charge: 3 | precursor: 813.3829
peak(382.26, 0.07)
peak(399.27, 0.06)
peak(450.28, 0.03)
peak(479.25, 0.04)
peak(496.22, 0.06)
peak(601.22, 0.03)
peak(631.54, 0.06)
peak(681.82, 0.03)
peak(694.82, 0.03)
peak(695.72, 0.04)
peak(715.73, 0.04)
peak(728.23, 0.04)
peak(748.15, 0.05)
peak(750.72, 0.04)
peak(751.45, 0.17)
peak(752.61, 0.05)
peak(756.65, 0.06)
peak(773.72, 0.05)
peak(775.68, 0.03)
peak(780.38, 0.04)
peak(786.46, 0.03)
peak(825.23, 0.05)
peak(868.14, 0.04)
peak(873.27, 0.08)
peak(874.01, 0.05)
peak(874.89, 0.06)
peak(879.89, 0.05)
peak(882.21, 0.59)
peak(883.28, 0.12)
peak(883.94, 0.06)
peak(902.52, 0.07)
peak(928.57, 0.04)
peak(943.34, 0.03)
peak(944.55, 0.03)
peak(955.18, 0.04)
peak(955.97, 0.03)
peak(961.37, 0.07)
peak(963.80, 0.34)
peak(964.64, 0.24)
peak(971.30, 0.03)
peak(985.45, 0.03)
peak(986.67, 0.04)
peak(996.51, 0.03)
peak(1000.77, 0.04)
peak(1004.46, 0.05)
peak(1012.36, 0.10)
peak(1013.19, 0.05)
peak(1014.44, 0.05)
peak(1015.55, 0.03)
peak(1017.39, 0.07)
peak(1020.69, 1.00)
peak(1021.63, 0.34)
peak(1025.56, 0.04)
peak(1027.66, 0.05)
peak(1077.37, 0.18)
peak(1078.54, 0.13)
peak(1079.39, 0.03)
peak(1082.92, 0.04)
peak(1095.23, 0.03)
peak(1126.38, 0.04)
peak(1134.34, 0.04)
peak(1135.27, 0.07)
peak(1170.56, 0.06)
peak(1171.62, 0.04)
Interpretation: GNNLNYNFLENMALENHGFAR - 0.99
Modifications: none | Molecular formula: C106H156N32O33S | Calculated monoisotopic mass: 2437.1233 Da | Mass error: +1.5 ppm | Matched intensity: 45% | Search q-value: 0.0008 | Protein: Inter-alpha-trypsin inhibitor heavy chain H3 (ITIH3, Q06033) | Protein positions: 428-448 | Species: Homo sapiens | Neutral mass: 2437.127 Da | Termini: one end was not made by the enzyme
Assigned peaks:
399.27,b4
450.28,y4
751.45,y13(2+)
882.21,y15(2+)
943.34,y8
963.80,y16(2+)
996.51,y9-H2O
1012.36,y17-NH3(2+)
1020.69,y17(2+)
1077.37,y18(2+)

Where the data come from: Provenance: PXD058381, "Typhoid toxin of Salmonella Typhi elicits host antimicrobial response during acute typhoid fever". Species: Homo sapiens. Plasma proteomics of human participants challenged with wild-type toxigenic or toxin-negative Salmonella Typhi, compared with uninfected baseline samples. The study asks which host proteins are released in response to typhoid toxin during bacteraemia. Conditions of this sample: material: blood plasma, immunodepleted of 14 abundant proteins. Protease: trypsin. The fragmentation method was CID, and the measurements were made on LTQ Orbitrap Elite. Low-resolution MS/MS; allow 0.5 m/z on fragment masses.